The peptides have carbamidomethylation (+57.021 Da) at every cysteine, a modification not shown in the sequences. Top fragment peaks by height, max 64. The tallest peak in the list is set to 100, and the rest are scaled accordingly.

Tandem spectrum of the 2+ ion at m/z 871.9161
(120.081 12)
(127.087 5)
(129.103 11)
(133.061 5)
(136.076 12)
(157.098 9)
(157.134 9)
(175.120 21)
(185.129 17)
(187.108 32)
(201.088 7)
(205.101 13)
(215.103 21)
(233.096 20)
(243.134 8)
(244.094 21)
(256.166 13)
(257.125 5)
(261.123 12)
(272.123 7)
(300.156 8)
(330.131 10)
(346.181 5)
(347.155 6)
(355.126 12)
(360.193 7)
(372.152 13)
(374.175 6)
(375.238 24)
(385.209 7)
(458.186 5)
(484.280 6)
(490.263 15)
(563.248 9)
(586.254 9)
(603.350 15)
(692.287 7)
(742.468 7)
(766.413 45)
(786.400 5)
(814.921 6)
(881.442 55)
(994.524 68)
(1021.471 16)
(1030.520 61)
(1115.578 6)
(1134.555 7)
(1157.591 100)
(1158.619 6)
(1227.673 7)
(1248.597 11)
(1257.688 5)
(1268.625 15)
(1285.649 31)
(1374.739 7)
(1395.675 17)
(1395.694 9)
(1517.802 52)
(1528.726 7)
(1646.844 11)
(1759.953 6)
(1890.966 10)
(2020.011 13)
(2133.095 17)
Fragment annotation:
136.08: Imm-Y
175.12: y1
187.11: a2
215.10: b2
244.09: internal DQ
257.13: internal QQ
330.13: b3
372.15: internal DQQ
375.24: y3
458.19: b4
490.26: y4
586.25: b5
603.35: y5
766.41: y6
881.44: y7
994.52: y8
1157.59: y9
1268.63: y10-NH3
1285.65: y10
1395.69: y11-H2O
1528.73: y12
Sequence: DVDQQYLDYLDSLR
Probability correct: 99%
Chemical formula: C76H115N19O28 | Theoretical neutral mass: 1741.8159 Da | Error: +1.0 ppm | Share of listed intensity explained: 52% | Cleavages seen: 11 of 13 | Neutral mass: 1741.818 Da | Order not shown by the fragments: D1-V2, S12-L13

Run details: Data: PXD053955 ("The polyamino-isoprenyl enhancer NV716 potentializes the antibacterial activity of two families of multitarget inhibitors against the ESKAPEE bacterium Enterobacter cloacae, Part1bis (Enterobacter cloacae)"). The specimen is from Enterobacter cloacae. Recorded for this sample: strain: ATCC 23355; material: cell lysate; extract: streptavidin enrichment of click-labelled proteins. Cleaved with trypsin. Spectra from Q Exactive Plus. Fragments with a clear isotope pattern were recalculated as singly charged ions.